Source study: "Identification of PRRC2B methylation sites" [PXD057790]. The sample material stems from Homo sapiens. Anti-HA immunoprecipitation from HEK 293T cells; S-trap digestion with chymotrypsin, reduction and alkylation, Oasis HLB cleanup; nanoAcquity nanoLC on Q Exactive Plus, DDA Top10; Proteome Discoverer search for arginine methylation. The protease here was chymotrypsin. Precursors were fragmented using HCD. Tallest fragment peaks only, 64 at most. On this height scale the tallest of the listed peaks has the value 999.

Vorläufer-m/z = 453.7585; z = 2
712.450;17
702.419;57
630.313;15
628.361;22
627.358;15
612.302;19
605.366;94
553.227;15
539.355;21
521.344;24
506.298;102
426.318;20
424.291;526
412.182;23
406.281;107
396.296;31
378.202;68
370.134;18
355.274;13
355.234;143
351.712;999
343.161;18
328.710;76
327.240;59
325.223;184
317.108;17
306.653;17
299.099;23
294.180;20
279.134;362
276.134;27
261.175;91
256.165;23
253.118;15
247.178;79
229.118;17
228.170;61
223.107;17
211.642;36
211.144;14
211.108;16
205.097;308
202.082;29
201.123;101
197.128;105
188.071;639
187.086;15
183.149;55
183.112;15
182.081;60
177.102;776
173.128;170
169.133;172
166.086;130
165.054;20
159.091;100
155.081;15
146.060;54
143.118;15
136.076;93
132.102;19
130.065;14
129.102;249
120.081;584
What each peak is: 120.081 (imm(F)); 136.076 (imm(Y)); 169.133 (PV-CO internal); 177.102 (a2); 182.081 (y1); 187.086 (b2-H2O); 197.128 (PV internal); 205.097 (b2); 228.170 (VK internal); 279.134 (y2); 325.223 (PVK internal); 327.240 (VKV internal); 351.712 (y6++); 378.202 (y3); 424.291 (PVKV internal); 506.298 (y4); 521.344 (PVKVP internal); 605.366 (y5); 702.419 (y6)
Matches:
- GFPVKVPY, confident, 99%
PTMs: none; Elemental formula: C46H67N9O10; Monoisotopic mass: 905.5011 Da; Explained intensity: 64%; Source protein: General transcription factor II-I (GTF2I, P78347); Residues: 887-894; Protein's organism: Homo sapiens